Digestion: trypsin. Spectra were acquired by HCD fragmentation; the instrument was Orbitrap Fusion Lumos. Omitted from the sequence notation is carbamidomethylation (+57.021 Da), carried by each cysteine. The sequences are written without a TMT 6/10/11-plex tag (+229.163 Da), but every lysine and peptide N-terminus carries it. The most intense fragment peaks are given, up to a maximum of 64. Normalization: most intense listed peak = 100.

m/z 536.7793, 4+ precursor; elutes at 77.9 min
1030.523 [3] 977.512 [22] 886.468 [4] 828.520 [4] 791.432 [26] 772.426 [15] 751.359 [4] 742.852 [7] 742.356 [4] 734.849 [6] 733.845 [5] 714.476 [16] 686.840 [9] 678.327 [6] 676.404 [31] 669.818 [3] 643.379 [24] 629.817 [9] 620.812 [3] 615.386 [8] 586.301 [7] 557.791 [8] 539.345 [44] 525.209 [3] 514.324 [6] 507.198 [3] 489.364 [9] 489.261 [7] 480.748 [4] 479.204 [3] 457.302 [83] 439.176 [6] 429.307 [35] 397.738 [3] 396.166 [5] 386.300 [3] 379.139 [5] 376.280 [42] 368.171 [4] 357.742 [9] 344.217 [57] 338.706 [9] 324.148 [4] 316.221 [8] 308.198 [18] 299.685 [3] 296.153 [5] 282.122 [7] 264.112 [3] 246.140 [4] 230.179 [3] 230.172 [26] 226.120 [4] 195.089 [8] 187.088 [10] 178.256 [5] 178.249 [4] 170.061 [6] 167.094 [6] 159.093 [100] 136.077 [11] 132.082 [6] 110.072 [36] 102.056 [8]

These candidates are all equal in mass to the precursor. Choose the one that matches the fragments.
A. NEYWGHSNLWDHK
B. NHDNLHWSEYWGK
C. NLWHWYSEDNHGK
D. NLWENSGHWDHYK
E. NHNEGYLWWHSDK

Selected: D, NLWENSGHWDHYK. Compare the matched b and y ions: 2 for A, 3 for B, 5 for C, 19 for D and 2 for E.

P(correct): 99%
Fragment matches: {"imm E": 102.06, "imm H": 110.07, "imm Y": 136.08, "imm W": 159.09, "internal GH-CO": 167.09, "internal GH": 195.09, "tag ion": 230.17, "internal SGH-H2O": 264.11, "internal SGH": 282.12, "internal HW-CO": 296.15, "a(1)": 316.22, "internal HW": 324.15, "y(3)++": 338.71, "b(1)": 344.22, "y(1)": 376.28, "internal NSGH": 396.17, "a(2)": 429.31, "internal HWD": 439.18, "b(2)": 457.30, "y(5)-NH3++": 480.75, "y(5)++": 489.26, "y(2)": 539.35, "y(6)++": 557.79, "y(7)++": 586.30, "a(3)": 615.39, "y(8)-H2O++": 620.81, "y(8)++": 629.82, "b(3)": 643.38, "y(3)": 676.40, "y(9)-NH3++": 678.33, "y(9)++": 686.84, "b(10)++": 734.85, "y(10)-H2O++": 742.36, "y(10)-NH3++": 742.85, "y(10)++": 751.36, "b(4)": 772.43, "y(4)": 791.43, "b(5)": 886.47, "y(5)": 977.51, "b(7)": 1030.52}